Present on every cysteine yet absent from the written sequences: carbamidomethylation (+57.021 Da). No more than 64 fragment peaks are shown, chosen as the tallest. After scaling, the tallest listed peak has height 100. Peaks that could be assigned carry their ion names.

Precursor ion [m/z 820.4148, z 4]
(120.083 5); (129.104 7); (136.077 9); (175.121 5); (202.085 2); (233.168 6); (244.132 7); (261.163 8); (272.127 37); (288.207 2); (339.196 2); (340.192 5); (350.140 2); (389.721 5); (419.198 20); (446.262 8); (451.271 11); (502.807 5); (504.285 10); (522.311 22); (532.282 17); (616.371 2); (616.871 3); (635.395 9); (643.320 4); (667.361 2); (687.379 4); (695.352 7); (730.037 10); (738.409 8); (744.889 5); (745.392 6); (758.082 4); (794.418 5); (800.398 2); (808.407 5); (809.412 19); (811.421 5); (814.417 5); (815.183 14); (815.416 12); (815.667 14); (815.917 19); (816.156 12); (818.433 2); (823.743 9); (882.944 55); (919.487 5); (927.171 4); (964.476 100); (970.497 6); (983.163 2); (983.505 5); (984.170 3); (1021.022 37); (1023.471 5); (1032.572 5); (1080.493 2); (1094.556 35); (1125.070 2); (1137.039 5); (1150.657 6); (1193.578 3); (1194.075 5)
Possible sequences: none found
Measured neutral mass: 3277.630 Da

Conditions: Taxonomy: Homo sapiens. The digest was prepared with trypsin. Fragmentation type: HCD.